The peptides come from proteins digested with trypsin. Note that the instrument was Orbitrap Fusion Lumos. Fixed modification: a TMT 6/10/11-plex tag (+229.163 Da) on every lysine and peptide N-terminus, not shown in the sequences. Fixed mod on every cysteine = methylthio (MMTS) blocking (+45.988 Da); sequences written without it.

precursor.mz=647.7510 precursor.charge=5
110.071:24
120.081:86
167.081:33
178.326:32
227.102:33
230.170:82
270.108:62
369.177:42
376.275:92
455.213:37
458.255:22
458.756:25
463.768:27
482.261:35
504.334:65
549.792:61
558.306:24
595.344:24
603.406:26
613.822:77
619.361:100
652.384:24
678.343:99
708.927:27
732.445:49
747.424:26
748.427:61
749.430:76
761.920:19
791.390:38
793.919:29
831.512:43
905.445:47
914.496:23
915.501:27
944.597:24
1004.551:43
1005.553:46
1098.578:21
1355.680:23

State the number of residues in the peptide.
Length: 25 residues.

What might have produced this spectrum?
ILFHGEGDQEPELDPGDVIIVLDQK [very strong, 99%]

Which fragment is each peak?
619.361 (y3) | 678.343 (b10^2) | 376.275 (y1) | 120.081 (imm F) | 230.170 (tag ion) | 613.822 (b9^2) | 504.334 (y2) | 270.108 (internal DPG) | 549.792 (b8^2) | 732.445 (y4) | 905.445 (b14^2) | 831.512 (y5) | 369.177 (internal PGDV) | 791.390 (b12^2) | 455.213 (internal PELD) | 482.261 (internal PGDVI) | 227.102 (internal EP) | 463.768 (b6^2) | 603.406 (b3) | 944.597 (y6) | 595.344 (internal PGDVII) | 110.071 (imm H) | 1355.680 (b10) | 1098.578 (b8)